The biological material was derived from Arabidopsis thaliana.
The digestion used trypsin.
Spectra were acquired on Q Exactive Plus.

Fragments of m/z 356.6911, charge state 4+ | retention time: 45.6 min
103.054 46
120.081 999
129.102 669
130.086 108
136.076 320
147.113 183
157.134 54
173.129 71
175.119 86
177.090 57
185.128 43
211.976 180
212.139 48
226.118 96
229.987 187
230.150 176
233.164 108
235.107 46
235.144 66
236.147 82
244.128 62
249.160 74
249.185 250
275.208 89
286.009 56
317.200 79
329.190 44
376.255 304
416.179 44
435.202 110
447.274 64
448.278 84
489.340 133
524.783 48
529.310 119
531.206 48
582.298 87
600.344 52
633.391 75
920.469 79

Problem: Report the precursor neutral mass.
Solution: 1422.735 Da, from (m/z − 1.00728) × 4.

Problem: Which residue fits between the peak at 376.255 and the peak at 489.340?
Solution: The interval measures 113.085 and matches leucine or isoleucine (L/I), residue mass 113.084.

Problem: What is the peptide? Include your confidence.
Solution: LFDKN(deam)GDGSITKK
Estimated confidence: 95%
Next best: none

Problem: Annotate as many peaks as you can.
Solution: 120.08 imm(F), 129.10 y1-H2O, 130.09 y1-NH3, 147.11 y1, 212.14 internal TK-H2O, 230.15 internal TK, 233.16 a2, 244.13 b4-NH3²⁺, 275.21 y2, 317.20 y6²⁺, 376.26 y3, 416.18 b8-NH3²⁺, 489.34 y4, 524.78 y10²⁺, 582.30 y11²⁺, 633.39 y6, 920.47 y9

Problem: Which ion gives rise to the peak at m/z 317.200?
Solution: Assignment for m/z 317.200: y6²⁺, i.e. the last 6 residues (GSITKK), charge 2+.